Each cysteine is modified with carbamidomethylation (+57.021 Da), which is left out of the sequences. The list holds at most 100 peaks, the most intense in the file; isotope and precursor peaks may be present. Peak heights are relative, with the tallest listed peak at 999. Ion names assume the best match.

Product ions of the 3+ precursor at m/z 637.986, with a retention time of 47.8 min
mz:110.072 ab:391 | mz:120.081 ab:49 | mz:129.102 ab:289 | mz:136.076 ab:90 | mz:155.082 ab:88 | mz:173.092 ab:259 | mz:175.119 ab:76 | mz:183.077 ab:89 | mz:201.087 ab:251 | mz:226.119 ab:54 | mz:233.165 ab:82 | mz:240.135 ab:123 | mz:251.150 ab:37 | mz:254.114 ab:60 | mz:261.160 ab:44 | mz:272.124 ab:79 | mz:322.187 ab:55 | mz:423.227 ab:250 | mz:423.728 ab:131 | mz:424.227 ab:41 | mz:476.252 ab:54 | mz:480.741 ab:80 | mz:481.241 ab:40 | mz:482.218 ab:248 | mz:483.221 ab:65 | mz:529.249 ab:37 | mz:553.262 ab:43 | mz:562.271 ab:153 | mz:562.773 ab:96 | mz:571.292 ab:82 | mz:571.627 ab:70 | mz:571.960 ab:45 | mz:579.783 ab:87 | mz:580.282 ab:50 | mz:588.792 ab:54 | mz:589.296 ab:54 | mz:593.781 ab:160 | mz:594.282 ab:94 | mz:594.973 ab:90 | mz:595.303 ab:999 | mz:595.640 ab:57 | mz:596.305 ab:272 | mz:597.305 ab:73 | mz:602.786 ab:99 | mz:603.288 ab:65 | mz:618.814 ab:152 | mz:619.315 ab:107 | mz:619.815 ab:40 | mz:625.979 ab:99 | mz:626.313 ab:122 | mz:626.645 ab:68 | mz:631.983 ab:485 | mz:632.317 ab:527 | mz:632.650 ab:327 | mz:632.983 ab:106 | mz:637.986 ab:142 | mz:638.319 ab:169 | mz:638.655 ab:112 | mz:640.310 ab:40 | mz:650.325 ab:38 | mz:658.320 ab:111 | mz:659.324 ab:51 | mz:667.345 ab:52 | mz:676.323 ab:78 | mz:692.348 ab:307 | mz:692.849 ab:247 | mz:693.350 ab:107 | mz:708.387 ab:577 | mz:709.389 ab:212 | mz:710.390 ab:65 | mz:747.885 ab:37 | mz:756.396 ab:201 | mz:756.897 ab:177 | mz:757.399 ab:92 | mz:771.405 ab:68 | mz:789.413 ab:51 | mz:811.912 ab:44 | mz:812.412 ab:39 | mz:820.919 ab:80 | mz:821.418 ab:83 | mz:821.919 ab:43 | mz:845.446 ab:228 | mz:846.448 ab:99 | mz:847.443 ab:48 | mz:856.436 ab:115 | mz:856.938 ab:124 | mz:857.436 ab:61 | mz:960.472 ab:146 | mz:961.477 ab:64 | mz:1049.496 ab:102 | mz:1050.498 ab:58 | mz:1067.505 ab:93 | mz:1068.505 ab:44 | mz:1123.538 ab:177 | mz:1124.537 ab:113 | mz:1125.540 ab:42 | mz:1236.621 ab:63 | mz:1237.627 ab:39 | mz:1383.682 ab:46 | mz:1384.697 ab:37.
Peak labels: 175.119 is y1 | 322.187 is y2 | 482.218 is y3 | 595.303 is y4 | 708.387 is y5 | 845.446 is y6 | 423.227 is y6++ | 960.472 is y7 | 480.741 is y7++ | 1123.538 is y8 | 562.271 is y8++ | 1236.621 is y9 | 618.814 is y9++ | 1383.682 is y10 | 692.348 is y10++ | 756.396 is y11++ | 820.919 is y12++ | 856.436 is y13++ | 571.292 is y13+++ | 594.973 is y14+++ | 201.087 is b2 | 272.124 is b3 | 789.413 is b7 | 1067.505 is b9 | 602.786 is b10++ | 553.262 is y8-H2O++ | 747.885 is y11-NH3++ | 811.912 is y12-H2O++ | 183.077 is b2-H2O | 254.114 is b3-H2O | 658.320 is b6-H2O | 771.405 is b7-H2O | 1049.496 is b9-H2O | 593.781 is b10-H2O++ | 650.325 is b11-H2O++ | 173.092 is a2 | 631.983 is prec-H2O+++ | 637.986 is prec+++ | 233.165 is FI-CO internal | 251.150 is HL internal | 261.160 is FI internal | 424.227 is FIY internal | 476.252 is AEKF internal | 110.072 is immonium H | 120.081 is immonium F | 136.076 is immonium Y | 423.728 is y6++ isotope | 481.241 is y7++ isotope | 483.221 is y3 isotope | 562.773 is y8++ isotope | 571.627 is y13+++ isotope | 571.960 is y13+++ 2nd isotope | 594.282 is b10-H2O++ isotope | 596.305 is y4 isotope | 597.305 is y4 2nd isotope | 603.288 is b10++ isotope | 619.315 is y9++ isotope | 619.815 is y9++ 2nd isotope | 632.317 is prec-H2O+++ isotope | 632.650 is prec-H2O+++ 2nd isotope | 632.983 is prec-H2O+++ 3rd isotope | 638.319 is prec+++ isotope | 638.655 is prec+++ 2nd isotope | 659.324 is b6-H2O isotope | 692.849 is y10++ isotope | 693.350 is y10++ 2nd isotope | 709.389 is y5 isotope | 710.390 is y5 2nd isotope | 756.897 is y11++ isotope | 757.399 is y11++ 2nd isotope | 812.412 is y12-H2O++ isotope | 821.418 is y12++ isotope | 821.919 is y12++ 2nd isotope | 846.448 is y6 isotope | 856.938 is y13++ isotope | 857.436 is y13++ 2nd isotope | 961.477 is y7 isotope | 1050.498 is b9-H2O isotope | 1068.505 is b9 isotope | 1124.537 is y8 isotope | 1125.540 is y8 2nd isotope | 1237.627 is y9 isotope | 1384.697 is y10 isotope
Proposed sequence: EAAEKFIYDHLLCFR
Est. probability: 99%
Modified residues: only the fixed ones
Calculated mass: 1910.9349 Da
Share of listed intensity explained: 89%
Cleavages seen: 14 of 14
Measured neutral mass: 1910.936 Da

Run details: Fragmentation was carried out by HCD. The sample consists of synthetic peptides.